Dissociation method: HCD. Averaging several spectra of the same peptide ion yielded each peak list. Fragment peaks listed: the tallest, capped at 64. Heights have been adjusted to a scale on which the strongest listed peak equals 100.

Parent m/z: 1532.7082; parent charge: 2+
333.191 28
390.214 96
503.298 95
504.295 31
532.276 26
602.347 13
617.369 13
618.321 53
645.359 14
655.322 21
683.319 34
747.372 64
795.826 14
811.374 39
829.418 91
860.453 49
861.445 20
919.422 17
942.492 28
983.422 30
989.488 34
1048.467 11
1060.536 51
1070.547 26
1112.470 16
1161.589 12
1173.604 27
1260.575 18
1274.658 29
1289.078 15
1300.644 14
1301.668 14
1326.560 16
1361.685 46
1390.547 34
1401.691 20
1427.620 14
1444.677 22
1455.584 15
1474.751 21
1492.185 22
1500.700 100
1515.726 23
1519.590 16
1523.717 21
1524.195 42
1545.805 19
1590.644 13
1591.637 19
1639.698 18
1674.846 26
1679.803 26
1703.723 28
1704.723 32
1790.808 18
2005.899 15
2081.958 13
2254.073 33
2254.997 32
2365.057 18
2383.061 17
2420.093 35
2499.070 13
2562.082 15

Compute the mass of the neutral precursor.
Multiplying (m/z − 1.00728) by 2 gives a neutral mass of 3063.402 Da.

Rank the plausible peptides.
VIM(+15.99)EGHQGDEYDEALSTLAELEDIGWK [0.99]

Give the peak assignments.
y2 = 333.191, y3 = 390.214, y4 = 503.298, y4 13C = 504.295, y5 = 618.321, a6 = 655.322, b6 = 683.319, y6 = 747.372, b14^2 = 795.826, b7 = 811.374, y15-17^2 = 829.418, y7 = 860.453, y7 13C = 861.445, b9-64 = 919.422, b9 = 983.422, y8 = 989.488, b10-64 = 1048.467, y9 = 1060.536, b10 = 1112.470, y10 = 1173.604, y11 = 1274.658, b12-64 = 1326.560, y12 = 1361.685, b12 = 1390.547, b13-64 = 1455.584, y13 = 1474.751, prec-64^2 = 1500.700, b13 = 1519.590, prec-18^2 = 1523.717, prec-17^2 = 1524.195, y14 = 1545.805, b14 = 1590.644, b14 13C = 1591.637, b15-64 = 1639.698, y15 = 1674.846, b15 = 1703.723, b15 13C = 1704.723, y18 = 2081.958, y20 = 2254.073, y21-17 = 2365.057, b22-64 = 2383.061, b23 = 2562.082

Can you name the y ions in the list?
y2, y3, y4, y5, y6, y7, y8, y9, y10, y11, y12, y13, y14, y15, y18 and y20.